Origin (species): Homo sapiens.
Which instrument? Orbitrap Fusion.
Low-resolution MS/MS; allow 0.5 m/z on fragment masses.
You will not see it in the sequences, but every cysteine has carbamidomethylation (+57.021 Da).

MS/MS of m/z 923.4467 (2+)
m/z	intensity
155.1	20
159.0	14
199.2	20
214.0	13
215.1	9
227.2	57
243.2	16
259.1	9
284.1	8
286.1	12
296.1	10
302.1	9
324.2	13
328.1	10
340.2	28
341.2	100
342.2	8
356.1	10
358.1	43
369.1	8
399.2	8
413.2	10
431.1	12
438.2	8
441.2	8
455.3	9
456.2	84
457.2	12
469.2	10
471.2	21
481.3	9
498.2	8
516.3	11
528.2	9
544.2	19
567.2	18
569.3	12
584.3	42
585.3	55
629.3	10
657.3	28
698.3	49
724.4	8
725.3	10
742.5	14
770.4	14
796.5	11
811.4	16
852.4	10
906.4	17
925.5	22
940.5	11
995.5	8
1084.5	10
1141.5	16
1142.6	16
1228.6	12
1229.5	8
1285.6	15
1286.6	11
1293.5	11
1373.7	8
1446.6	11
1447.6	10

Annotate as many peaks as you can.
155.1 y1 | 286.1 y2 | 456.2 y4 | 569.3 y5 | 796.5 y8 | 940.5 y10 | 1084.5 y12 | 1141.5 y13 | 1228.6 y14 | 1285.6 y15 | 906.4 b13 | 438.2 y4-H2O | 214.0 b3-H2O | 1373.7 b19-NH3 | 457.2 y4 13C | 1229.5 y14 13C | 1286.6 y15 13C

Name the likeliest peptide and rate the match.
SSGAGGGSGSGGSGSGGLIGLMK[Label:13C(6)15N(2)] - 0.99

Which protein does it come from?
E3 ubiquitin-protein ligase CBL (CBL, P22681), residues 8 to 30.